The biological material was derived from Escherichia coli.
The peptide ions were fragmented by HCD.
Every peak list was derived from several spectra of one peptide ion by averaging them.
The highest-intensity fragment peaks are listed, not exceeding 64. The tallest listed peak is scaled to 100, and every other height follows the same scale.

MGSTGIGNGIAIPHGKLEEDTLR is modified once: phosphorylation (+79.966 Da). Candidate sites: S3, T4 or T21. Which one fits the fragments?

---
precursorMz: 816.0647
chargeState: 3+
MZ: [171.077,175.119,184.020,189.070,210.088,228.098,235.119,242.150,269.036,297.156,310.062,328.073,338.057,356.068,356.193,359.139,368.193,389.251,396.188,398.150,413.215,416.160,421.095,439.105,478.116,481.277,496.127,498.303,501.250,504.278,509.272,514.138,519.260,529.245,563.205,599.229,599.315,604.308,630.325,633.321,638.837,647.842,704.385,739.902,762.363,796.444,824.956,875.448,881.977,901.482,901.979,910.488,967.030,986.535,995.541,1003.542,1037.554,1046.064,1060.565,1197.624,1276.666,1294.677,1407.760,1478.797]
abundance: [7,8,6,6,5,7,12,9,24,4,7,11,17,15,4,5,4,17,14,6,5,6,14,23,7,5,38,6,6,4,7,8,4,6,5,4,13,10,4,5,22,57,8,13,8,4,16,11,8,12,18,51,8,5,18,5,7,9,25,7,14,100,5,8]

The modification sits at S3, so the peptide is MGS(ph)TGIGNGIAIPHGKLEEDTLR. With the modification on S3 there is a fit to b3 at 356.068 and y20 2+ at 1046.064; with it on T4 there is not. y11 2+ at 647.842, y17 2+ at 910.488 and y11 at 1294.677 can be explained by S3 but not by T21.

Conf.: highly likely
Identified fragments: 1294.677 (y11); 647.842 (y11 2+); 910.488 (y17 2+); 496.127 (b5-H2O); 1060.565 (y9); 439.105 (b4-H2O); 638.837 (y11-H2O 2+); 995.541 (y19 2+); 901.979 (y17-NH3 2+); 389.251 (y3); 338.057 (b3-H2O); 824.956 (y15 2+); 356.068 (b3); 1276.666 (y11-H2O); 739.902 (y13 2+); 599.315 (y10 2+); 901.482 (y17-H2O 2+); 235.119 (internal-PH); 875.448 (y7); 328.073 (a3); 242.150 (internal-GIA); 1046.064 (y20 2+); 175.119 (y1); 704.385 (y12 2+); 967.030 (y18 2+); 514.138 (b5); 881.977 (y16 2+); 1478.797 (y13); 762.363 (y6); 1197.624 (y10); 1037.554 (y20-NH3 2+); 529.245 (b6-H3PO4); 189.070 (b2); 416.160 (b5-H3PO4); 359.139 (b4-H3PO4); 1407.760 (y12); 633.321 (y5); 1003.542 (y8); 796.444 (y14 2+); 504.278 (y4); 356.193 (internal-NGIA)